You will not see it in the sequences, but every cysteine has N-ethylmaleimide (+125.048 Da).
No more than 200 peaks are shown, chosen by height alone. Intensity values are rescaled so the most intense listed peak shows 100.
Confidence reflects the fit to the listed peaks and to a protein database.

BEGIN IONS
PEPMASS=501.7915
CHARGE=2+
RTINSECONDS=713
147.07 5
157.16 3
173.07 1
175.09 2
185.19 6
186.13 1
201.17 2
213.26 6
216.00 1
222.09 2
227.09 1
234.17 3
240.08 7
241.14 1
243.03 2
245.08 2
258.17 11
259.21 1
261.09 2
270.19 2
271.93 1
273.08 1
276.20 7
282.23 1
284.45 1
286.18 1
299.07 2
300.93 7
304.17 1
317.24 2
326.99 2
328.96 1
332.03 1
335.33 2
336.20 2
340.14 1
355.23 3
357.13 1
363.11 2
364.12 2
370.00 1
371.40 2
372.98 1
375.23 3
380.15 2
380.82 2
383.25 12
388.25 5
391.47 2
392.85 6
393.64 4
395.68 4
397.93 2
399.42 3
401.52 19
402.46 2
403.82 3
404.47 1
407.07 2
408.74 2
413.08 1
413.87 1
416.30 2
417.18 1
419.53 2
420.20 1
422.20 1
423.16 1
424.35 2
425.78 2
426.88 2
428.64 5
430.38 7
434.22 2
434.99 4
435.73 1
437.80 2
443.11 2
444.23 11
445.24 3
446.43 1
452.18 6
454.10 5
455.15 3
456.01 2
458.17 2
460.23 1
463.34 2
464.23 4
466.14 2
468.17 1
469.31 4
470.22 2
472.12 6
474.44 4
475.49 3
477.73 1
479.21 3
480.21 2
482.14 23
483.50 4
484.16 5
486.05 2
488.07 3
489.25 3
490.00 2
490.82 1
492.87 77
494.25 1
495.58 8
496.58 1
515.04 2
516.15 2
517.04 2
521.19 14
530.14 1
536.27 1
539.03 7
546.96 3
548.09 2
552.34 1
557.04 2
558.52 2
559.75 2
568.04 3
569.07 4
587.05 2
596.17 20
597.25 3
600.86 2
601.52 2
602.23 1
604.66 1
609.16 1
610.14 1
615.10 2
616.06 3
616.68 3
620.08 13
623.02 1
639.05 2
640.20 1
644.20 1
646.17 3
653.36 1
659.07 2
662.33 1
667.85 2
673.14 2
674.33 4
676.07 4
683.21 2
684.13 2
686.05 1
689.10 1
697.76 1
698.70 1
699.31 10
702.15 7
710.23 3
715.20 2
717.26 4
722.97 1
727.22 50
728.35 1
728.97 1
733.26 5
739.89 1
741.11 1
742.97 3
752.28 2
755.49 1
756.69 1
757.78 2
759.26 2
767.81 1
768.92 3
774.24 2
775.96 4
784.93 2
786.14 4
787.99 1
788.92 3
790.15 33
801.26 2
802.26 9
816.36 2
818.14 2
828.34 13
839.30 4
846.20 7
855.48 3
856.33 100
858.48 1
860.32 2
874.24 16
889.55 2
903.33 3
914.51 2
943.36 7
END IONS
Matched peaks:
856.33,b8
492.87,prec-H2O^2
727.22,b7
482.14,b4
596.17,b6
521.19,y5 or b5-H2O
620.08,y6
828.34,y8-H2O or a8
383.25,b3
699.31,a7
846.20,y8
733.26,y7
147.07,y1
839.30,b8-NH3
597.25,b6 M+1
710.23,b7-NH3
715.20,y7-H2O
407.07,y3
728.35,b7 M+1
Best match: RLIVGGMEK
Estimated probability: 0.99
Alternative assignments: none in contention
Modifications: none
Monoisotopic mass: 1001.5692 Da
Mass error: -0.7 ppm
Matched intensity: 41%

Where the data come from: For digestion, trypsin was used. Instrument = Orbitrap Fusion Lumos; fragmentation = CID. Fragment m/z values are accurate only to about 0.5.